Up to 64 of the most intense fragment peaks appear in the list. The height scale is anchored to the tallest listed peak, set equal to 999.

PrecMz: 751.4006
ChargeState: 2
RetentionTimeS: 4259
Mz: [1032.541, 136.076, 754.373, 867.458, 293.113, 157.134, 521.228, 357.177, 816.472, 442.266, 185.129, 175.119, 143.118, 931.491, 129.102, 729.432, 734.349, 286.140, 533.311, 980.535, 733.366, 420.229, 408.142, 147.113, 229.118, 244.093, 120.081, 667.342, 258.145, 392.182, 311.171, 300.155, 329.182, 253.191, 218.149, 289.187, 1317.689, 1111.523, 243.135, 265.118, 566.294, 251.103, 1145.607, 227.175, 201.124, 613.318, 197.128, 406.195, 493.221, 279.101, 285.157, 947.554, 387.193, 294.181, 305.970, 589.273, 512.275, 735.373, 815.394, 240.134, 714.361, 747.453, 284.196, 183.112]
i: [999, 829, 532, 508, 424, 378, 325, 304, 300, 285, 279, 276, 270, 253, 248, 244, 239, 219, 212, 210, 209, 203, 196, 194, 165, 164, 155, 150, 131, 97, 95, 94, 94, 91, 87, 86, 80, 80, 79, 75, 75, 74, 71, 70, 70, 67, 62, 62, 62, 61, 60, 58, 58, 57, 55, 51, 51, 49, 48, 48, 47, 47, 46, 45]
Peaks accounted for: 129.102 (y1-H2O), 147.113 (y1), 157.134 (a2), 185.129 (b2), 201.124 (y2-NH3), 218.149 (y2), 244.093 (AN[Deamidated]G internal), 286.140 (N[Deamidated]GI internal), 289.187 (y3), 300.155 (b3), 329.182 (a4), 357.177 (b4), 420.229 (y4), 533.311 (y5), 729.432 (y7), 816.472 (y8), 931.491 (y9), 1032.541 (y10)
Potential peptides:
1) LAN[Deamidated]GITDSPVLMAAK: confident, 99%
Modified residues: deamidation on N3; Theoretical neutral mass: 1500.7858 Da; Error: +0.6 ppm; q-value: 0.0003; Protein: Dipicolinate synthase subunit B (spoVFB, Q184F7); Taxon: Clostridioides difficile; Neutral mass: 1500.787 Da; Stretches of unproven order: L1-A2, P9-V10

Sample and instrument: The specimen is from Clostridioides difficile 630. Experimental condition: strain: 630; material: spores; extract: total spore proteins, urea 8 M. Digest: trypsin. Spectra were recorded on Q Exactive HF using HCD fragmentation.